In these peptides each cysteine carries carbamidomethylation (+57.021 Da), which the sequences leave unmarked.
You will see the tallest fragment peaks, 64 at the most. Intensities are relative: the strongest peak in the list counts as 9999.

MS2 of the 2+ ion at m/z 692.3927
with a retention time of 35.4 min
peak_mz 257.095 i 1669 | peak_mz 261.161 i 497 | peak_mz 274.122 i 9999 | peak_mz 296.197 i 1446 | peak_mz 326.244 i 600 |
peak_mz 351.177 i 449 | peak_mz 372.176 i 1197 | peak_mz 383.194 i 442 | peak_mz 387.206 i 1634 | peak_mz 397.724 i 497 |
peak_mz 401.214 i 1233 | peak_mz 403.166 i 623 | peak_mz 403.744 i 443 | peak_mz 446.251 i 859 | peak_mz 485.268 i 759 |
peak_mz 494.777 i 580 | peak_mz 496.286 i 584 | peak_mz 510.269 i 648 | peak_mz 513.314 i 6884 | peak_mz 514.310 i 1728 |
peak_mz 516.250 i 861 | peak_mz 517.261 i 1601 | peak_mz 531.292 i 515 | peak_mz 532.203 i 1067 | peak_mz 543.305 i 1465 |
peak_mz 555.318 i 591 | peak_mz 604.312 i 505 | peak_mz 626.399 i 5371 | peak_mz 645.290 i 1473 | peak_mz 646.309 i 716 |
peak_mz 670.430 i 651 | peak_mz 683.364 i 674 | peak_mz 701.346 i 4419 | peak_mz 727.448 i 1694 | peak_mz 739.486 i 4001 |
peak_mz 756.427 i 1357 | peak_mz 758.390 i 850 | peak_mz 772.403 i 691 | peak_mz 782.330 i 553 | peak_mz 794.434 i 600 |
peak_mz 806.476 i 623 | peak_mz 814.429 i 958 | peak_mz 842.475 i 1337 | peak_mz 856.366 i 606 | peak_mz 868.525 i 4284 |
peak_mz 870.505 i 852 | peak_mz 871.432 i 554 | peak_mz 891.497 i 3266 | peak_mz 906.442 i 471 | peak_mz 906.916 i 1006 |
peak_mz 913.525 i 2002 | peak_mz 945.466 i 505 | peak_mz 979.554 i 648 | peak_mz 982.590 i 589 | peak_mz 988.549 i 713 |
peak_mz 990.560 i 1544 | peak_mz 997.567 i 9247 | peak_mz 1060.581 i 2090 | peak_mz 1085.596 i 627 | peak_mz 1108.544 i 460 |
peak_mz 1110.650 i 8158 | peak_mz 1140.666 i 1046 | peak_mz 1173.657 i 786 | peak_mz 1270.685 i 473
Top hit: LCIEEILPAVAR
How sure: 90%
Next best: none
Calculated monoisotopic mass: 1382.7592 Da | Error: +8.4 ppm | Backbone bonds with an ion: 7 of 11 | Protein: Imidazolonepropionase (hutI, Q1D4A5) | Taxon: Myxococcus xanthus | Observed mass: 1382.771 Da | Residues the ladder does not order: P8-R12
Assigned peaks:
b2: 274.122
y9: 997.567
y10: 1110.650
y5: 513.314
y6: 626.399
y8: 868.525
y7: 739.486
b3: 387.206
b5: 645.290
internal-IEE: 372.176
internal-CIEE: 532.203
b4: 516.250
y9-H2O: 979.554
internal-CIE: 403.166
y5-NH3: 496.286
y11: 1270.685
Another precursor seems to contribute: AAPVVLGTAVSYMLPSPDGTK (3+), giving y5 517.261, y7 701.346, y8 814.429, y9 945.466

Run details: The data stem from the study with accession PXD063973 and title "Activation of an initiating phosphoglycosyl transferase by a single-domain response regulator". Sample from Myxococcus xanthus DK 1622. Sample conditions: strain: DK1622 background; material: cells. The digestion used trypsin. Fragmentation: HCD; instrument: Orbitrap Exploris 480.